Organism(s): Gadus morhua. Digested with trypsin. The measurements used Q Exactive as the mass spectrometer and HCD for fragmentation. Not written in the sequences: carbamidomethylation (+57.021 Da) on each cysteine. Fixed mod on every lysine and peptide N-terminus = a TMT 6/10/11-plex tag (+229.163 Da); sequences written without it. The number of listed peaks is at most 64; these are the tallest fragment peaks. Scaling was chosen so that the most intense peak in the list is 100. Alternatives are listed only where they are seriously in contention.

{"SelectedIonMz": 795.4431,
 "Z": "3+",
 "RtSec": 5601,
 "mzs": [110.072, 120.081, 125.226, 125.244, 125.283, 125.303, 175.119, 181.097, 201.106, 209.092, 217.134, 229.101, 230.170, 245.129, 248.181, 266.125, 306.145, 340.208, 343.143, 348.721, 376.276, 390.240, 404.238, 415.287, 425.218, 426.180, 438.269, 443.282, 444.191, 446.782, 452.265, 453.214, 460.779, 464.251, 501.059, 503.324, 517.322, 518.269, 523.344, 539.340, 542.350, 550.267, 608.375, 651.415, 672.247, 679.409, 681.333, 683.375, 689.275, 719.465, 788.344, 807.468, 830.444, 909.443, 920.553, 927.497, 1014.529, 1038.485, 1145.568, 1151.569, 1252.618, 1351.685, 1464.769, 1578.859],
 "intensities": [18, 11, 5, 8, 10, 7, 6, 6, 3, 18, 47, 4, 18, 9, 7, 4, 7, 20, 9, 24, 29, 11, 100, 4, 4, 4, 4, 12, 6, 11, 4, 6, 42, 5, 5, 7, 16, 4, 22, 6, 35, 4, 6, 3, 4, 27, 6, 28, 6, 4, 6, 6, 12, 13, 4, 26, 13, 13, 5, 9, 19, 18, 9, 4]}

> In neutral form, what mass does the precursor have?
2383.307 Da, i.e. (m/z − 1.00728) × 3.

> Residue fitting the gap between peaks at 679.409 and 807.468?
Delta = 128.059; match: glutamine (Q) (residue mass 128.059).

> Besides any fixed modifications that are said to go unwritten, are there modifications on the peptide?
Modifications to report: none.

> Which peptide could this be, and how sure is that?
NVVHQLIVTLEDLYNGATR
Probability: 99%

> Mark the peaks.
b5++ (404.24), b6++ (460.78), b3 (542.35), b4 (679.41), b4++ (340.21), y11 (1252.62), cleaved tag (230.17), y12 (1351.69), immonium H (110.07), b7++ (517.32), y9 (1038.49), y8 (909.44), b2 (443.28), y10 (1151.57), y13 (1464.77), y6 (681.33), y1 (175.12), b9-H2O++ (608.38), b5 (807.47), y5 (518.27), HQ internal (266.13), b6-NH3++ (452.27), b6 (920.55), a2 (415.29), a4 (651.42)

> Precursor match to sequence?
With a calculated m/z of 795.4427, the error comes to +0.5 ppm.